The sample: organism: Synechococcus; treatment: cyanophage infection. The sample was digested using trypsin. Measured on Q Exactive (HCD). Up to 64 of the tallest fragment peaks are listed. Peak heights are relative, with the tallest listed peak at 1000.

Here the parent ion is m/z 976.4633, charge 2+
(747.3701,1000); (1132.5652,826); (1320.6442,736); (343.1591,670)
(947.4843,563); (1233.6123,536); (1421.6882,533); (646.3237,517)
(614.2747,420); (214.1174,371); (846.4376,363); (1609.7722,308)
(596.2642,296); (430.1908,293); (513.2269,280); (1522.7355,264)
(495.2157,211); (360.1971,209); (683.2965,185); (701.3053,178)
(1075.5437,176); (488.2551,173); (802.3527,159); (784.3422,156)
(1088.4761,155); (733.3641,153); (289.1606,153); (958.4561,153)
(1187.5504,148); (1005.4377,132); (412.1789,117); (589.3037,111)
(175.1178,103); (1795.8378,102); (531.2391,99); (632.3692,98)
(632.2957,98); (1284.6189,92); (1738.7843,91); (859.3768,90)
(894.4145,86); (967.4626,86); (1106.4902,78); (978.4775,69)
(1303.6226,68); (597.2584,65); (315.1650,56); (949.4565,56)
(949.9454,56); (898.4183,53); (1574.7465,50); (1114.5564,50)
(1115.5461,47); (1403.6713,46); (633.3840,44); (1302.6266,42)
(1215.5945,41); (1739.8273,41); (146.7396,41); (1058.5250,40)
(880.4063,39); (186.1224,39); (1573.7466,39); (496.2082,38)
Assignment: [+57.0215]-VGESTTSTGQTVTGTQANR
Confidence: 65%
Fragment matches: 747.3701 is y7, 1132.5652 is y11, 1320.6442 is y13, 343.1591 is b3, 947.4843 is y9, 1233.6123 is y12, 1421.6882 is y14, 646.3237 is y6, 614.2747 is b6-H2O, 214.1174 is b2, 846.4376 is y8, 1609.7722 is y16, 430.1908 is b4, 513.2269 is b5-H2O, 1522.7355 is y15, 360.1971 is y3, 701.3053 is b7-H2O, 1075.5437 is y10, 488.2551 is y4, 802.3527 is b8-H2O, 1088.4761 is b11-H2O, 289.1606 is y2, 1187.5504 is b12-H2O, 1005.4377 is b10, 412.1789 is b4-H2O, 589.3037 is y5, 175.1178 is y1, 1795.8378 is y18, 531.2391 is b5, 859.3768 is b9-H2O, 967.4626 is prec-H2O^2+, 1106.4902 is b11, 1303.6226 is y13-NH3, 315.1650 is a3, 898.4183 is y18^2+, 1114.5564 is y11-H2O, 1115.5461 is y11-NH3, 1403.6713 is y14-H2O, 1302.6266 is y13-H2O, 1215.5945 is y12-H2O, 1058.5250 is y10-NH3, 186.1224 is a2